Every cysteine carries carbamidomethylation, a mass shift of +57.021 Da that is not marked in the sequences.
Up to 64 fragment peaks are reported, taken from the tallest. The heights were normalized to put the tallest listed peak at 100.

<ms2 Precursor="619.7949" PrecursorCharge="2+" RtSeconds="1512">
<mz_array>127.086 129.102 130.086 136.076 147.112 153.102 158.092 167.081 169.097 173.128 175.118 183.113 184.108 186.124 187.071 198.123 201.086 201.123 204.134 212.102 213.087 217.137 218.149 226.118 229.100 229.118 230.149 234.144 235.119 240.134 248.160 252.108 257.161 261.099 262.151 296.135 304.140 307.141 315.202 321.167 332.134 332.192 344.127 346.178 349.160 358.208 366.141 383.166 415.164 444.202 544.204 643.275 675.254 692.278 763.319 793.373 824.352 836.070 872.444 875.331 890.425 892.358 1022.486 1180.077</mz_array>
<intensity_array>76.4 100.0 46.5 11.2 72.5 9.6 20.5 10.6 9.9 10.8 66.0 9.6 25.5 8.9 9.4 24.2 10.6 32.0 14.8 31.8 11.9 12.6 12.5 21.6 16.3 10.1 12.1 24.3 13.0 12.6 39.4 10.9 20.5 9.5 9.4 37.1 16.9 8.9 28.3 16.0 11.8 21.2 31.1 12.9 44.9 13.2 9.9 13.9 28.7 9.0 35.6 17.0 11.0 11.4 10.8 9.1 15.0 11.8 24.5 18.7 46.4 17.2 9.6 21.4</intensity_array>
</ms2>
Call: (+26)-ANHPMDAEVTK
Confidence: high, 85%
PTMs: an acetaldehyde adduct on the N-terminus
Theoretical neutral mass: 1237.5761 Da
Precursor error: -0.7 ppm
Bond coverage: 8 of 10
Protein match: AP-2 complex subunit alpha-1 (AP2A1, O95782)
Species: Homo sapiens
Observed mass: 1237.575 Da
Explained peaks:
  147.112 y1
  248.160 y2
  793.373 y7
  890.425 y8
  212.102 b2
  349.160 b3
  692.278 b6
  763.319 b7
  892.358 b8
  129.102 y1-H2O
  130.086 y1-NH3
  230.149 y2-H2O
  332.134 b3-NH3
  675.254 b6-NH3
  875.331 b8-NH3
  184.108 a2
  321.167 a3
  344.127 PMD internal
  415.164 PMDA internal
  544.204 PMDAE internal
  643.275 PMDAEV internal

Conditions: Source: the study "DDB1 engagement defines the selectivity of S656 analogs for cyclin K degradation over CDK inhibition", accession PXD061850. The specimen is from Homo sapiens. Sample details: strain: OCI-AML5; material: cells. The proteins were cleaved with trypsin. Fragmentation was carried out by HCD, with Q Exactive HF as the instrument.